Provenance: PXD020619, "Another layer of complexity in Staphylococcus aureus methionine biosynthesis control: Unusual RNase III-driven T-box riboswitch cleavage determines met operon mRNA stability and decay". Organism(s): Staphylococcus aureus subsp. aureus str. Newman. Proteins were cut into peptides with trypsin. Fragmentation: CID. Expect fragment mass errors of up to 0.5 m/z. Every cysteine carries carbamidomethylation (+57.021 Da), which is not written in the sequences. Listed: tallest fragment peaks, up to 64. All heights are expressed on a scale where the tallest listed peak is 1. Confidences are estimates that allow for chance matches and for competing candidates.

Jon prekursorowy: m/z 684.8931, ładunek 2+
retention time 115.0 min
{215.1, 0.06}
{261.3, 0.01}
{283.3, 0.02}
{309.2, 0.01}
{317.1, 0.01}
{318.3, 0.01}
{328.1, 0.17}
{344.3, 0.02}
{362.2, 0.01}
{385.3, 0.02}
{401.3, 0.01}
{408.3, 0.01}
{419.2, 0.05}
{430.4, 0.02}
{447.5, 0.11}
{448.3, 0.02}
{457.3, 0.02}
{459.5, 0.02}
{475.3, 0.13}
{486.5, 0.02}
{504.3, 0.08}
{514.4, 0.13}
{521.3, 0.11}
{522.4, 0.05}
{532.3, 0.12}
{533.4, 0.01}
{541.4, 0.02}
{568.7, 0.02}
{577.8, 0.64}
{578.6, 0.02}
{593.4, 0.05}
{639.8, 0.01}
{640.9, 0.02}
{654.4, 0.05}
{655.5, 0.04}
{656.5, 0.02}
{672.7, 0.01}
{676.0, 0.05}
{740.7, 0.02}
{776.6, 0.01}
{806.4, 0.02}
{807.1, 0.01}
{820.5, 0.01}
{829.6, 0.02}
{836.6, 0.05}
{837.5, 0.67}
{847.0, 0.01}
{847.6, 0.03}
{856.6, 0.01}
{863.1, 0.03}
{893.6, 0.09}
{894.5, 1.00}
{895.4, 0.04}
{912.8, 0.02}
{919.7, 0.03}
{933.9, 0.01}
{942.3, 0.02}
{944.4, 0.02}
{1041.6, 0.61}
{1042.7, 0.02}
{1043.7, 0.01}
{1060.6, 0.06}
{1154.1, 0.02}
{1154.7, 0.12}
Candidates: {"TLLFGPFANVGPK[+8.0142]": "high"}
Molecular formula: C60[13C]6H101N13[15N]2O16
Precursor mass error: +1.7 ppm
Intensity explained: 83%
Bonds covered: 7 of 12
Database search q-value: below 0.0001
Protein match: Probable malate:quinone oxidoreductase 2 (mqo2, P65424)
Position in protein: 314-326
Protein's organism: Staphylococcus aureus
Order not fixed by the main ion series: T1-L2, P6-F7, N9-V10, G11-K13
Annotation: 894.5 is y9, 837.5 is y8, 577.8 is y11²⁺, 1041.6 is y10, 328.1 is b3, 514.4 is b5-H2O, 475.3 is b4, 532.3 is b5, 1154.7 is y11, 521.3 is y10²⁺, 447.5 is y9²⁺ or a4, 215.1 is b2, 1060.6 is b10, 419.2 is y8²⁺, 522.4 is y5, 593.4 is y6, 676.0 is p-H2O²⁺, 895.4 is y9 iso1, 847.6 is b8, 457.3 is b4-H2O, 829.6 is b8-H2O, 1042.7 is y10 iso1, 533.4 is b5 iso1